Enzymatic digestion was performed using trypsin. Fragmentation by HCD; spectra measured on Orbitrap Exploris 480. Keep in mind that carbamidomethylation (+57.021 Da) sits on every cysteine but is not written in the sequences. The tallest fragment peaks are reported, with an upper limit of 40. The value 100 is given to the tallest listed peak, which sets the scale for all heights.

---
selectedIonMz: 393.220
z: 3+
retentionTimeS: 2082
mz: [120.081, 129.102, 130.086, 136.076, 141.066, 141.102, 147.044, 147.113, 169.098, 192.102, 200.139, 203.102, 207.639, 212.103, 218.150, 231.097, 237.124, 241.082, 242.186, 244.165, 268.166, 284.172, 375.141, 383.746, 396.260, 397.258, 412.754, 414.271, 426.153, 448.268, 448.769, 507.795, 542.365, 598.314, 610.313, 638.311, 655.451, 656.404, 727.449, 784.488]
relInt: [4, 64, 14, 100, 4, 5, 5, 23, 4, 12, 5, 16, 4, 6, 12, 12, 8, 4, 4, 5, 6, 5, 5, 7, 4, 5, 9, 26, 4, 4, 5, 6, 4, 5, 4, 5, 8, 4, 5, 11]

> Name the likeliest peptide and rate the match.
{"YTEELKPVAK": "very strong"}

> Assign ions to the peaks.
129.102 is y1-H2O, 130.086 is y1-NH3, 136.076 is Imm-Y, 147.113 is y1, 200.139 is y2-H2O, 203.102 is internal TE-CO, 207.639 is y4^2, 218.150 is y2, 231.097 is internal TE, 237.124 is a2, 242.186 is internal LK, 268.166 is internal PVA, 383.746 is y7-H2O^2, 396.260 is y4-H2O, 414.271 is y4, 448.268 is y8-H2O^2, 507.795 is y9^2, 542.365 is y5, 655.451 is y6, 784.488 is y7